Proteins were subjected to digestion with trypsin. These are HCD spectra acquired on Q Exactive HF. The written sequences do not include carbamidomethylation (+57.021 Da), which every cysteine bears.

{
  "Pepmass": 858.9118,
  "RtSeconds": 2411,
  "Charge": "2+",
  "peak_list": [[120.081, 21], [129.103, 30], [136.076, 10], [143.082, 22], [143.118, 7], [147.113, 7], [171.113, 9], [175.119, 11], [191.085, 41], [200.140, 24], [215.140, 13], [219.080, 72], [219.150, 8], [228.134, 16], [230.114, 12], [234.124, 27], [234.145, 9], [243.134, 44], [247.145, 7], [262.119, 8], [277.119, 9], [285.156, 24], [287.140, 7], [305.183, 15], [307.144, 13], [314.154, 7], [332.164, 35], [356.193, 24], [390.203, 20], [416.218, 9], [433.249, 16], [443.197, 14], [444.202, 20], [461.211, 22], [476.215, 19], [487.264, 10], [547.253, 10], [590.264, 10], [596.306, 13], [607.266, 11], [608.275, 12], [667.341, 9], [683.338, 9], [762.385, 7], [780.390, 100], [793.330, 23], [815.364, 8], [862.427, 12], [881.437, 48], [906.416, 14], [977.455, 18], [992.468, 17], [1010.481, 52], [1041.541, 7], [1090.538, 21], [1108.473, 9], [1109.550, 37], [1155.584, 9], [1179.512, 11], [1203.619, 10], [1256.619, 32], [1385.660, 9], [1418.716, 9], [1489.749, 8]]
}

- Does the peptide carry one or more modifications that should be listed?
  No reportable modification.

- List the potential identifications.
    SMLEFVETPSYQASK (confidence 0.99)

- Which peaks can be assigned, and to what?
  120.081 (imm(F)), 129.103 (y1-18), 136.076 (imm(Y)), 147.113 (y1), 191.085 (a2), 215.140 (internal LE-28), 219.080 (b2), 219.150 (internal FV-28), 234.145 (y2), 243.134 (internal LE), 247.145 (internal FV), 277.119 (internal EF), 305.183 (y3), 314.154 (b3-18), 332.164 (b3), 390.203 (internal LEF), 416.218 (y4-17), 443.197 (b4-18), 461.211 (b4), 476.215 (internal PSYQ), 547.253 (internal PSYQA), 590.264 (b5-18), 596.306 (y5), 608.275 (b5), 683.338 (y6), 762.385 (y7-18), 780.390 (y7), 881.437 (y8), 992.468 (y9-18), 1010.481 (y9), 1109.550 (y10), 1256.619 (y11), 1385.660 (y12)

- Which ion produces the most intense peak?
  The peak at m/z 780.390 is the ion y7, which here means the last 7 residues (PSYQASK), charge 1+.

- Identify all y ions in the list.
  y1, y2, y3, y5, y6, y7, y8, y9, y10, y11 and y12.

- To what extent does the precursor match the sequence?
  Calc. m/z 858.9111, error +0.8 ppm.

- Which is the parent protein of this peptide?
  Nebulette (NEBL, A0A8D1UAW1), residues 349 to 363; the same sequence is also encoded elsewhere (other genes: 18).